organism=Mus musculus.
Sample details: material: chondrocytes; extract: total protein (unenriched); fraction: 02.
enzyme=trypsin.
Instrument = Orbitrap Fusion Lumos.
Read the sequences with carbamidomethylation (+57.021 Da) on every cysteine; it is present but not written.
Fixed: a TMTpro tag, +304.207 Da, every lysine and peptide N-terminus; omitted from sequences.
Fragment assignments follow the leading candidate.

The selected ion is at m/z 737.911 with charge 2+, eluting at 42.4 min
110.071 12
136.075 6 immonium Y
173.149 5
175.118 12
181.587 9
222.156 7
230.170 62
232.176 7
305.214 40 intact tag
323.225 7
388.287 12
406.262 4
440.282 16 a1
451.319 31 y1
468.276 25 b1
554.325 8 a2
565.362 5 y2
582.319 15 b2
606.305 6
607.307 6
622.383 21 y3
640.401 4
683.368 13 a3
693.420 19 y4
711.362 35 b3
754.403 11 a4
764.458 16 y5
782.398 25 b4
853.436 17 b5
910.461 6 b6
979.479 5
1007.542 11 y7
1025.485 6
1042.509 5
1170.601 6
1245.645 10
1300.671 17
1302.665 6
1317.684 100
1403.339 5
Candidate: YNEAAGNK
Confidence in the match: 0.99
Modified residues: only the fixed ones
Bonds covered: 7 of 7
From protein: Tubulin beta-2A chain (Tubb2a, Q7TMM9)
Protein's organism: Mus musculus
Precursor neutral mass: 1473.807 Da
Specificity: one end was not made by the enzyme
Order taken from the database: none